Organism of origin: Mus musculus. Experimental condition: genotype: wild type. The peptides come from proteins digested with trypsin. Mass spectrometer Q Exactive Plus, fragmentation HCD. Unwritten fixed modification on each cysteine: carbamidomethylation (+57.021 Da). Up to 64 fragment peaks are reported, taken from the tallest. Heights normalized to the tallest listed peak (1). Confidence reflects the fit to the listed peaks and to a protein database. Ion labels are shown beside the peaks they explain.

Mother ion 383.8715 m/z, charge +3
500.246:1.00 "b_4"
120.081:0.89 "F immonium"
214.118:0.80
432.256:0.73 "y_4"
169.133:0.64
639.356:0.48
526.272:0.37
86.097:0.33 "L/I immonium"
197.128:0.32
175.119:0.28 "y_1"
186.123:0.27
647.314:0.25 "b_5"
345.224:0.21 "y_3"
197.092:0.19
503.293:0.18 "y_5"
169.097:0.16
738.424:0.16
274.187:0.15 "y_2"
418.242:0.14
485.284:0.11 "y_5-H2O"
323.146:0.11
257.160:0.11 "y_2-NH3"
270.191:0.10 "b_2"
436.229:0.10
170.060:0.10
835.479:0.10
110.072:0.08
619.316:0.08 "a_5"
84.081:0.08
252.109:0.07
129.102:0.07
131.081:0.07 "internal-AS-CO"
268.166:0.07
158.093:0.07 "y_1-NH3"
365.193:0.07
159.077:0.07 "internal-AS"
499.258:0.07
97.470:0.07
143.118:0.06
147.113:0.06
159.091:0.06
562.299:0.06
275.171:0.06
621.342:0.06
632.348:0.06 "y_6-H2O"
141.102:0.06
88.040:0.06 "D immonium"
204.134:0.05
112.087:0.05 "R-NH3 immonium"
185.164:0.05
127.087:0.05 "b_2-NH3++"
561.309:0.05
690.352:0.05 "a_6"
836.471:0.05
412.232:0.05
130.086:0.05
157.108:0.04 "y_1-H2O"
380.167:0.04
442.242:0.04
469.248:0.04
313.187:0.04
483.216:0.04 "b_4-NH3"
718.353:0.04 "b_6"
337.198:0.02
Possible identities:
1. RLN(deam)DFASAVR | 0.95
Modifications: deamidation on N3
Backbone bonds with an ion: 7 of 9
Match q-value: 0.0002
Protein's organism: Mus musculus
Residues whose order the peaks leave open: R1-L2, N3-D4